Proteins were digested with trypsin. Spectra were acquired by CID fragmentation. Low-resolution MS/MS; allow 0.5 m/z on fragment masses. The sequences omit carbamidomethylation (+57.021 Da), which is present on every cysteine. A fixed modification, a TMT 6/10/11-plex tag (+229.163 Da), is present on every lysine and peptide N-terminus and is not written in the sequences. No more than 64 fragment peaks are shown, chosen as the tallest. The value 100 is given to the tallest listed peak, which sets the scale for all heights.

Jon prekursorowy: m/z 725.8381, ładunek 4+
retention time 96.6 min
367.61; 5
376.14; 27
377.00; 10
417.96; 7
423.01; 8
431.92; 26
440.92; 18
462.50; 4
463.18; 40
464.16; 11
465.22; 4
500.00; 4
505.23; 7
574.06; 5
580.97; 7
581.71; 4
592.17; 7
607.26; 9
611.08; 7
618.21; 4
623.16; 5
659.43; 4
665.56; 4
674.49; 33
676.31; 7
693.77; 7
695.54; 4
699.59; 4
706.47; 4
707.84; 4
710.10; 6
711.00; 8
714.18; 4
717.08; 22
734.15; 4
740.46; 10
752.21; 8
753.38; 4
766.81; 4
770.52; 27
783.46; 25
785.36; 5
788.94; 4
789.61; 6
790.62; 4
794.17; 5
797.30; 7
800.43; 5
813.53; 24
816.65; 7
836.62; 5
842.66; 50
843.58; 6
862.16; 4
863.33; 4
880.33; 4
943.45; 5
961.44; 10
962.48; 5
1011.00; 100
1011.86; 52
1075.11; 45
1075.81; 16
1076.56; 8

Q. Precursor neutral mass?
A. (m/z − 1.00728) × 4 = 2899.323 Da.

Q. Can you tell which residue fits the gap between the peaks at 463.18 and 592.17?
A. Delta = 128.99; match: glutamate (E) (residue mass 129.04).

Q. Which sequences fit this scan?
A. {"EINDDLSYQMDCHAVQCESK": "very high"}

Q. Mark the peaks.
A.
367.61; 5 [none]
376.14; 27 [y1+]
377.00; 10 [none]
417.96; 7 [none]
423.01; 8 [none]
431.92; 26 [none]
440.92; 18 [y5++]
462.50; 4 [none]
463.18; 40 [y2+]
464.16; 11 [y2+ iso1]
465.22; 4 [none]
500.00; 4 [none]
505.23; 7 [none]
574.06; 5 [none]
580.97; 7 [none]
581.71; 4 [none]
592.17; 7 [y3+]
607.26; 9 [none]
611.08; 7 [none]
618.21; 4 [none]
623.16; 5 [none]
659.43; 4 [none]
665.56; 4 [none]
674.49; 33 [y9++]
676.31; 7 [none]
693.77; 7 [none]
695.54; 4 [none]
699.59; 4 [none]
706.47; 4 [none]
707.84; 4 [none]
710.10; 6 [none]
711.00; 8 [none]
714.18; 4 [none]
717.08; 22 [none]
734.15; 4 [none]
740.46; 10 [none]
752.21; 8 [y4+]
753.38; 4 [y4+ iso1]
766.81; 4 [none]
770.52; 27 [none]
783.46; 25 [none]
785.36; 5 [none]
788.94; 4 [none]
789.61; 6 [none]
790.62; 4 [none]
794.17; 5 [none]
797.30; 7 [y11++]
800.43; 5 [none]
813.53; 24 [none]
816.65; 7 [none]
836.62; 5 [none]
842.66; 50 [none]
843.58; 6 [none]
862.16; 4 [none]
863.33; 4 [none]
880.33; 4 [y5+]
943.45; 5 [none]
961.44; 10 [b14++ or y6-H2O+]
962.48; 5 [none]
1011.00; 100 [b15++]
1011.86; 52 [none]
1075.11; 45 [b16++]
1075.81; 16 [none]
1076.56; 8 [none]

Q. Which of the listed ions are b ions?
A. b15 and b16.

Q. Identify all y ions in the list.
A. y1, y2, y3, y4, y5, y9 and y11.